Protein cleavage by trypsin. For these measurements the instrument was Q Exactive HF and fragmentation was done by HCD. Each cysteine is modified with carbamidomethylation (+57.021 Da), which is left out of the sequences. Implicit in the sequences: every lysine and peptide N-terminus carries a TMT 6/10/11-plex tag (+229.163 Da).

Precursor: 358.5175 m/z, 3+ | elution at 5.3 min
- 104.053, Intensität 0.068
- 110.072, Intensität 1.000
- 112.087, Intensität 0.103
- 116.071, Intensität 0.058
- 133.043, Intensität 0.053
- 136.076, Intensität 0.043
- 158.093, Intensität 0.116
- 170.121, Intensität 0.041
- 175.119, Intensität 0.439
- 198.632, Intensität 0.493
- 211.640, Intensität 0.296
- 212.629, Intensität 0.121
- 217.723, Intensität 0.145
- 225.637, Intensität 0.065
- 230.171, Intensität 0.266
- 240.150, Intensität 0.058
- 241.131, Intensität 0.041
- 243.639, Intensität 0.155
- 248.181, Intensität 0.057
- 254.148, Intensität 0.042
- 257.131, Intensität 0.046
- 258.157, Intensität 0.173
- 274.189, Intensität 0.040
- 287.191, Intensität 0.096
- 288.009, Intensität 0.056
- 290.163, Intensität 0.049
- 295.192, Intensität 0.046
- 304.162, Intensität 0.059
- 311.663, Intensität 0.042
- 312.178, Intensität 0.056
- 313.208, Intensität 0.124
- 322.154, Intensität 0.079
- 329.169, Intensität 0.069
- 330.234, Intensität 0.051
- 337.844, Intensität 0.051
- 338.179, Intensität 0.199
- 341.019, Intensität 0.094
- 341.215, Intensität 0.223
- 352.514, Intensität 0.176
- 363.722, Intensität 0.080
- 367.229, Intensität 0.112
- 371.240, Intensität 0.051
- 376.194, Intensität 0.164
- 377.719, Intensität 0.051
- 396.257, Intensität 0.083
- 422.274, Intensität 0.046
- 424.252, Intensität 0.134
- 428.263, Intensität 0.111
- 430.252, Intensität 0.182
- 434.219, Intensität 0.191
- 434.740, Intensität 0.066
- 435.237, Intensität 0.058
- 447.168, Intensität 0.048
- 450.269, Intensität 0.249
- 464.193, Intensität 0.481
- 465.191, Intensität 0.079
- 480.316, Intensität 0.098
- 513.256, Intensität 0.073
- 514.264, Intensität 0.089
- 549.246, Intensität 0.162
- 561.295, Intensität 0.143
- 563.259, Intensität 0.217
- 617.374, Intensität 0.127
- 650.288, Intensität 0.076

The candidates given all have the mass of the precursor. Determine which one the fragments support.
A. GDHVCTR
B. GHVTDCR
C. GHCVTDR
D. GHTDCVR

Answer: D

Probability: 0.99
Peak identities: 110.072 (immonium H), 112.087 (immonium R-NH3), 133.043 (immonium C(cam)), 158.093 (y1-NH3), 175.119 (y1), 212.629 (b2²⁺), 230.171 (tag ion), 254.148 (b3-H2O²⁺), 274.189 (y2), 287.191 (b1), 311.663 (b4-H2O²⁺), 352.514 (prec-H2O³⁺), 396.257 (a2), 424.252 (b2), 434.219 (y3), 549.246 (y4), 650.288 (y5)